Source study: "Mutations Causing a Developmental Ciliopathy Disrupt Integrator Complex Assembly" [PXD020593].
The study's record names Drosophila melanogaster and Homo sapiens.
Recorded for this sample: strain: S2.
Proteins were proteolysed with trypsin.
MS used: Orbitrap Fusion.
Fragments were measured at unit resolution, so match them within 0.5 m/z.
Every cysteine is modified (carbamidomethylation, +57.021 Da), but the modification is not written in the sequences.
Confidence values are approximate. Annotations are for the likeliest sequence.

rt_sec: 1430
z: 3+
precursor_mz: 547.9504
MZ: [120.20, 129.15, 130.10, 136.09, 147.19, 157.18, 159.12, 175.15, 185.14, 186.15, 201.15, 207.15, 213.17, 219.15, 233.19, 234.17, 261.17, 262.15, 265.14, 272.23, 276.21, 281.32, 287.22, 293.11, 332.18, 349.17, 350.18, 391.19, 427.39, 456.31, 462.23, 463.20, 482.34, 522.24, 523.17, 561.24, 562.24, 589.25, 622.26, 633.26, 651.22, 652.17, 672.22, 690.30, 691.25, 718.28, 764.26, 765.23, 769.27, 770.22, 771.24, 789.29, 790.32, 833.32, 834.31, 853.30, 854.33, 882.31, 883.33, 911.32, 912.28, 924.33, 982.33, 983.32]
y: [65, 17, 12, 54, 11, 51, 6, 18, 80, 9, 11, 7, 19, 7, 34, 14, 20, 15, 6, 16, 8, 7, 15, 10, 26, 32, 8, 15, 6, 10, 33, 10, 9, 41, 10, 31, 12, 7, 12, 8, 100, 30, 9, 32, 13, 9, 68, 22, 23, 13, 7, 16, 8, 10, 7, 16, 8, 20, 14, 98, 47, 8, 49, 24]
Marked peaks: y1 +K (147.19), y3 +SD (349.17), y3²⁺ (175.15), y4 +L (462.23), y5 +V (561.24), y5²⁺ (281.32), y6 +E (690.30), y7 +Y (853.30), y7²⁺ (427.39), y8 +A (924.33), b2 +FK (276.21), b5 +EIA (589.25), b6 +E (718.28), b7 +A (789.29), y1-H2O (129.15), y3-NH3 (332.18), y6-H2O (672.22), F immonium (120.20), Y immonium (136.09), y3 13C (350.18), y4 13C (463.20), y5 13C (562.24), y6 13C (691.25), b7 13C (790.32), y7 13C (854.33)
Peptide: FKEIAEAYEVLSDK (confident, 99%)
Elemental formula: C75H116N16O25; Theoretical neutral mass: 1640.8298 Da; Bond coverage: 9 of 13; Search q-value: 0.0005; Taxon: Drosophila melanogaster; Neutral mass: 1640.829 Da